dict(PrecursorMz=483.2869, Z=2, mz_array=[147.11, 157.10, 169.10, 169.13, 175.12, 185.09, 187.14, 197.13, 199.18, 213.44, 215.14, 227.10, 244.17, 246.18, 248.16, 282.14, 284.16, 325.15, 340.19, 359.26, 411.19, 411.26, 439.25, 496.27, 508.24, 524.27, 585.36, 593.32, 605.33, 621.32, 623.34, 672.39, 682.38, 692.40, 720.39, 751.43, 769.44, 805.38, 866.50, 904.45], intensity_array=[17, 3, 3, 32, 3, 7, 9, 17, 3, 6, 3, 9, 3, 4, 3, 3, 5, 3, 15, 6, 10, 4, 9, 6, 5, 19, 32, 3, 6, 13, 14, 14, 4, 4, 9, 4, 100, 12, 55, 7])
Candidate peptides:
#1 VPPSPELVK (99%)
PTMs: none; Elemental formula: C45H76N10O13; Monoisotopic mass: 964.5593 Da; Mass error: -0.1 ppm; Backbone bonds with an ion: 7 of 8; Protein: Symplekin (SYMPK, Q92797); Order not fixed by the main ion series: P5-E6
Ion assignments: 769.44 y7, 866.50 y8, 169.13 a2, 585.36 y5, 524.27 internal PSPEL, 197.13 b2, 147.11 y1, 340.19 internal PEL, 672.39 y6, 623.34 internal PSPELV, 621.32 internal PPSPEL, 411.19 internal PSPE, 439.25 internal PELV, 227.10 internal PE, 720.39 b7, 185.09 internal PS, 359.26 y3, 508.24 internal PPSPE, 751.43 y7-H2O, 246.18 y2, 692.40 a7, 282.14 internal PPS, 157.10 internal PS-CO

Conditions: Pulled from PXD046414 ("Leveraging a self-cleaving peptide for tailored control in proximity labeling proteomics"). Organism(s): Homo sapiens. The sample: material: cells; extract: streptavidin pull-down of biotinylated proteins. Proteins were subjected to digestion with trypsin. Which instrument? Q Exactive HF. Charge deconvolution was applied to those fragments whose charge was readable.